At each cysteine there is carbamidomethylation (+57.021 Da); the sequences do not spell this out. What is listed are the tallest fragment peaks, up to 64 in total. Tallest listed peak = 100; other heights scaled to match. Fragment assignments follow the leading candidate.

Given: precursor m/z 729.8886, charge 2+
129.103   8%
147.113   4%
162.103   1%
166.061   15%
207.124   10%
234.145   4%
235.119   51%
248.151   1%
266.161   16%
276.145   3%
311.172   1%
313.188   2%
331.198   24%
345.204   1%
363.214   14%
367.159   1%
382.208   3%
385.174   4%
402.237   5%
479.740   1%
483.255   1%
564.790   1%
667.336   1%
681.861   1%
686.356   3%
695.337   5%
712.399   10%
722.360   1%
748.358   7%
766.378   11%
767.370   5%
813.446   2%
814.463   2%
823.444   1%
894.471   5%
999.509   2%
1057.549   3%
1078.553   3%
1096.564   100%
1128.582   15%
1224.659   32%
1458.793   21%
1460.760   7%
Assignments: {"129.103": "y1-18", "147.113": "y1", "207.124": "a2", "234.145": "y2", "235.119": "b2", "266.161": "int HK", "311.172": "int PNV", "313.188": "y3-18", "331.198": "y3", "345.204": "b3-18", "363.214": "b3", "382.208": "int PNVA", "385.174": "int PGET", "402.237": "y4", "479.740": "b9^2", "564.790": "b11^2", "712.399": "y7", "813.446": "y8", "999.509": "y10", "1057.549": "b10", "1078.553": "y11-18", "1096.564": "y11", "1128.582": "b11", "1224.659": "y12"}
Ranking:
* PHKPGETPNVAPSK	near certain, 99%
Modifications: none
Molecular formula: C64H103N19O20
Matched intensity: 77%
Protein: Eukaryotic translation initiation factor 2A (LOC113492764, A0A7E5VD70)
Position in protein: 459-472
Protein's organism: Trichoplusia ni

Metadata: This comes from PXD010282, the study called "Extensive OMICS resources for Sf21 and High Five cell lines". Species in the dataset: Spodoptera frugiperda and Trichoplusia ni. Recorded for this sample: strain: High Five; material: cells; extract: tryptic peptides, high pH reversed-phase prefractionated; method: MaxQuant Andromeda peak list, HCD FTMS. The protease used was trypsin. Charge deconvolution was applied to those fragments whose charge was readable.